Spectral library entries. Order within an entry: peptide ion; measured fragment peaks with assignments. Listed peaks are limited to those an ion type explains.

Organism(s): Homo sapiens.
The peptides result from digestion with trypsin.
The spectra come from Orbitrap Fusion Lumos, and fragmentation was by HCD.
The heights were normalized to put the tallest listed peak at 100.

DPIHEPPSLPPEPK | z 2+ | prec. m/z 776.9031
```
147.113 5 = y1
185.092 4 = a2
213.087 7 = b2
226.155 9 = y2-H2O
239.114 9 = HE-CO internal
244.166 44 = y2
249.098 7 = HE-H2O internal
251.151 6 = IH internal
267.109 26 = HE internal
308.161 5 = b3-H2O
324.156 20 = EPP internal
348.204 10 = PIH internal
380.194 5 = IHE internal
395.230 10 = PPSL internal
435.236 9 = a4
463.231 22 = b4
470.262 8 = y4
477.246 11 = PIHE internal
481.273 8 = y9++
549.303 6 = y5-H2O
564.279 9 = a5
567.315 83 = y5
574.266 4 = b5-H2O
592.274 36 = b5
614.323 7 = y11++
767.427 5 = y7
864.480 9 = y8
961.535 100 = y9
968.486 7 = b9-H2O
986.494 11 = b9
1072.567 6 = y10-H2O
1090.576 13 = y10
1227.635 8 = y11
1309.632 5 = b12
```
Confidence in the match: 99%

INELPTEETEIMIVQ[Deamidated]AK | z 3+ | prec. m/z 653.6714
```
218.150 45 = y2
228.135 42 = b2
329.183 37 = a3
347.194 30 = y3
357.178 100 = b3
446.263 57 = y4
457.195 39 = PTEE internal
470.263 32 = b4
559.348 71 = y5
687.287 20 = PTEETE internal
690.389 84 = y6
803.473 63 = y7
932.514 26 = y8
```
Confidence in the match: 99%